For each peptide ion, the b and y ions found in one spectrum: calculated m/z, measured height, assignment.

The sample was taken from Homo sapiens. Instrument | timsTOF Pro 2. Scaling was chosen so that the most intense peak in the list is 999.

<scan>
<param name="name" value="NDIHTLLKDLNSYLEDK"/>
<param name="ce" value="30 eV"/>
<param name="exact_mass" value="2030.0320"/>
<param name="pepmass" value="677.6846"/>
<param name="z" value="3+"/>
<Mz>807.436 682.862 844.946 582.325 868.405 669.351 942.971 1277.685 776.417 694.352 901.488 885.457 525.783 754.362 230.077 504.266 1096.516 667.330 981.489 434.706 480.220 959.002 612.809</Mz>
<h>999 981 834 757 733 698 668 644 620 573 538 532 520 502 414 396 390 384 349 307 284 260 65</h>
<annotation>"b7" "b12(2+)" "y14(2+)" "b10(2+)" "y7" "y11(2+)" "b16(2+)" "b11" "y13(2+)" "b6" "y15(2+)" "b15(2+)" "b9(2+)" "y6" "b2" "y4" "y9" "y5" "y8" "y7(2+)" "b4" "y16(2+)" "y10(2+)"</annotation>
</scan>

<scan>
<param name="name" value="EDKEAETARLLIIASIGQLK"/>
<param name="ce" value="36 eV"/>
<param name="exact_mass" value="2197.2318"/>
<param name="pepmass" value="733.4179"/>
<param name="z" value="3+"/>
<Mz>685.370 716.430 849.020 813.501 829.514 913.541 515.744 628.828 970.028 820.946 777.430 645.393 698.456 977.588 748.980 572.286 1256.648 877.488 905.999 942.598 1030.480 502.214 373.172 558.361 1168.766 1026.570 445.277 573.251 1055.682 741.912 874.379</Mz>
<h>999 818 809 636 627 601 562 545 536 523 519 501 497 463 441 385 350 346 337 324 316 311 281 277 221 186 182 151 143 104 91</h>
<annotation>"b12(2+)" "y7" "y16(2+)" "y15(2+)" "y8" "y17(2+)" "b9(2+)" "b11(2+)" "b18(2+)" "b15(2+)" "b14(2+)" "y6" "y13(2+)" "y18(2+)" "y14(2+)" "b10(2+)" "b11" "b16(2+)" "b17(2+)" "y9" "b9" "b4" "b3" "y5" "y11" "b19(2+)" "y4" "b5" "y10" "b13(2+)" "b8"</annotation>
</scan>

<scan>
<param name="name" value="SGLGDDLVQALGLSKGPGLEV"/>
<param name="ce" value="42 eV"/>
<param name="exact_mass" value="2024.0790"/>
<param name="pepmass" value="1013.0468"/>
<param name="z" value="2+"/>
<Mz>786.436 1140.662 1069.625 956.541 430.193 757.373 571.309 514.287 545.220 1239.658 1454.785 885.431 956.468 1268.721 1326.690 1367.789 1069.552 1480.873 1511.806 699.404 658.304 899.520</Mz>
<h>999 912 824 801 793 738 690 642 602 595 555 531 516 491 468 468 460 412 396 380 182 79</h>
<annotation>"y8" "y12" "y11" "y10" "b5" "b8" "y6" "y5" "b6" "b13" "b15" "b9" "b10" "y13" "b14" "y14" "b11" "y15" "b16" "y7" "b7" "y9"</annotation>
</scan>

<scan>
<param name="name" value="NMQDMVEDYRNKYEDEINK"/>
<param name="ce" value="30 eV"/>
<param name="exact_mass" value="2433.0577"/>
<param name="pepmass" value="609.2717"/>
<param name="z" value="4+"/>
<Mz>907.931 455.711 519.759 973.452 910.415 503.282 793.876 736.362 1030.965 719.285 654.831 489.176 618.309 858.397 747.352 261.156 963.355 1094.994</Mz>
<h>999 621 496 474 402 349 323 298 295 284 266 255 251 234 226 205 190 32</h>
<annotation>"y14(2+)" "y7(2+)" "y8(2+)" "y15(2+)" "y7" "y4" "y12(2+)" "y11(2+)" "y16(2+)" "b6" "y10(2+)" "b4" "y5" "y13(2+)" "y6" "y2" "b8" "y17(2+)"</annotation>
</scan>

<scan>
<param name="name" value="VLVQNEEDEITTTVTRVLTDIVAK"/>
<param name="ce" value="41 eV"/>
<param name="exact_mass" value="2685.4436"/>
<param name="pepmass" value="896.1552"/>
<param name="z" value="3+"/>
<Mz>815.991 1124.089 1188.119 554.330 545.329 213.160 312.228 1067.068 938.025 683.372 1002.547 430.302 708.925 1115.678 1056.484 440.287 317.218 759.448 1517.890 1237.653 812.415 880.512 1129.082 759.461</Mz>
<h>999 952 899 833 793 773 773 739 726 639 639 626 613 599 593 573 546 519 433 360 280 253 80 67</h>
<annotation>"y15(2+)" "y20(2+)" "y21(2+)" "b5" "y5" "b2" "b3" "y19(2+)" "y17(2+)" "b6" "y18(2+)" "y4" "y13(2+)" "y10" "b9" "b4" "y3" "y14(2+)" "y14" "y22(2+)" "b7" "y16(2+)" "b20(2+)" "y7"</annotation>
</scan>

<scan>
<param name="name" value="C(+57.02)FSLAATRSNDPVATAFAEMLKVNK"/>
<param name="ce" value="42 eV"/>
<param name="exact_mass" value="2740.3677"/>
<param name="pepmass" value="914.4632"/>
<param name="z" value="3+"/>
<Mz>1217.642 759.921 612.277 1298.138 395.138 626.342 360.224 861.486 710.338 1223.547 751.344 488.319 732.444 940.952 917.972 1322.714 1079.592</Mz>
<h>999 794 723 723 704 659 640 532 525 487 455 448 429 397 352 256 58</h>
<annotation>"y23(2+)" "y14(2+)" "b11(2+)" "b24(2+)" "b3" "y11(2+)" "y3" "y7" "b13(2+)" "b11" "b7" "y4" "y6" "b18(2+)" "y17(2+)" "y12" "y9"</annotation>
</scan>

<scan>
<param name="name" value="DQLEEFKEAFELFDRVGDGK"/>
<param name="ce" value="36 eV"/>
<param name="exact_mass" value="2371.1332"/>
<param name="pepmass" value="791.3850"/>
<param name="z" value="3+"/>
<Mz>879.446 741.865 1008.489 1085.010 805.912 615.262 545.756 1065.031 1135.574 1027.497 1282.643 1113.521 503.769 998.986 949.452 1006.532 740.354 943.968 357.177 871.401 1090.505 631.352 890.425 1019.468 893.448 376.183 746.379 762.330 1366.616</Mz>
<h>999 849 775 638 563 502 480 480 475 458 422 405 387 365 361 361 357 339 334 317 317 304 260 224 220 216 207 97 40</h>
<annotation>"y15(2+)" "y13(2+)" "y17(2+)" "b18(2+)" "y14(2+)" "b5" "b9(2+)" "y18(2+)" "y10" "b17(2+)" "y11" "b19(2+)" "y9(2+)" "b16(2+)" "b15(2+)" "y9" "b12(2+)" "y16(2+)" "b3" "b14(2+)" "b9" "y6" "b7" "b8" "y8" "y4" "y7" "b6" "b11"</annotation>
</scan>

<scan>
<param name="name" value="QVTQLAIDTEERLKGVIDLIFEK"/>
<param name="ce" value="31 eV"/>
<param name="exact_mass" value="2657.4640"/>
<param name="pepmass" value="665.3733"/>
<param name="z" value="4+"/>
<Mz>649.392 953.020 581.348 1009.562 877.503 1033.593 457.241 749.399 1045.081 764.419 536.308 1165.652 1101.623 976.571 641.362 891.491 423.224</Mz>
<h>999 971 942 935 879 723 631 609 574 545 524 510 425 347 312 312 298</h>
<annotation>"y5" "y16(2+)" "y10(2+)" "y17(2+)" "y7" "y9" "b4" "b13(2+)" "y18(2+)" "y6" "y4" "y20(2+)" "y19(2+)" "y8" "b6" "b16(2+)" "y3"</annotation>
</scan>

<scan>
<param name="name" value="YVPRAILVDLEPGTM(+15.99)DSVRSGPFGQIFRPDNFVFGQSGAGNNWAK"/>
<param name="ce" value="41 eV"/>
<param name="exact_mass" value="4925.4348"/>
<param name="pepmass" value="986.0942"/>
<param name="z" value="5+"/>
<Mz>817.395 689.337 635.364 904.427 1269.720 452.717 1113.048 987.006 407.253 982.972 1351.684 514.300 518.272 1027.594 904.921 813.498 700.414 1596.755 404.229 545.257 1089.507 1399.675 1279.122 632.315 912.567 456.787 516.293 1032.486 618.791 570.842 760.374 263.139 1140.678 1236.576</Mz>
<h>999 656 615 615 508 494 481 467 443 440 433 429 405 402 395 378 316 312 302 299 292 292 281 278 258 233 233 233 213 196 189 158 110 34</h>
<annotation>"y8" "y6" "b11(2+)" "y9" "b11" "y9(2+)" "y20(2+)" "b18(2+)" "b7(2+)" "y18(2+)" "b25(2+)" "b9(2+)" "y4" "b9" "y17(2+)" "b7" "b6" "y15" "y3" "y11(2+)" "y11" "y26(2+)" "y23(2+)" "y5" "b8" "b8(2+)" "b4" "y10" "y12(2+)" "b10(2+)" "y7" "b2" "b10" "y12"</annotation>
</scan>

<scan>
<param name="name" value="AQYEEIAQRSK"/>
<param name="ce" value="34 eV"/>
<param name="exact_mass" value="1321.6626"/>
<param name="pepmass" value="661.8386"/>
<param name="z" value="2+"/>
<Mz>492.209 1123.574 960.511 363.166 621.251 831.468 702.426 933.431 589.342 518.305</Mz>
<h>999 780 634 629 443 427 393 387 382 376</h>
<annotation>"b4" "y9" "y8" "b3" "b5" "y7" "y6" "b8" "y5" "y4"</annotation>
</scan>

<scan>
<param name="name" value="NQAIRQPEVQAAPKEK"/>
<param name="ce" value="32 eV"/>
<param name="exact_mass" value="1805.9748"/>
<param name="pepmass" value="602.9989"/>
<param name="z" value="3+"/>
<Mz>782.944 501.303 386.222 548.803 435.756 404.250 276.155 747.425 690.883 583.331 937.485 469.246 572.340 1096.600 243.109 771.436 870.504 711.390 643.377 518.780 1036.553 314.146 582.810 830.942 618.328 999.547 702.373</Mz>
<h>999 777 567 544 478 465 461 455 421 395 362 352 352 319 305 292 292 282 279 262 262 252 252 232 206 153 30</h>
<annotation>"y14(2+)" "y4" "y7(2+)" "y10(2+)" "y8(2+)" "y3" "y2" "y13(2+)" "y12(2+)" "b5" "b8" "b8(2+)" "y5" "y10" "b2" "y7" "y8" "b6" "y6" "b9(2+)" "b9" "b3" "b10(2+)" "b15(2+)" "b11(2+)" "y9" "b13(2+)"</annotation>
</scan>

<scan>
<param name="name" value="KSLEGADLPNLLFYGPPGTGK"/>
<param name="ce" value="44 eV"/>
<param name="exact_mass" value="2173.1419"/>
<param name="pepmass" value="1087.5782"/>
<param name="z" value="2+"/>
<Mz>1025.526 613.330 701.346 586.320 776.394 1360.726 814.430 1398.763</Mz>
<h>999 567 538 397 286 205 193 123</h>
<annotation>"b10" "y7" "b7" "b6" "y8" "y13" "b8" "b13"</annotation>
</scan>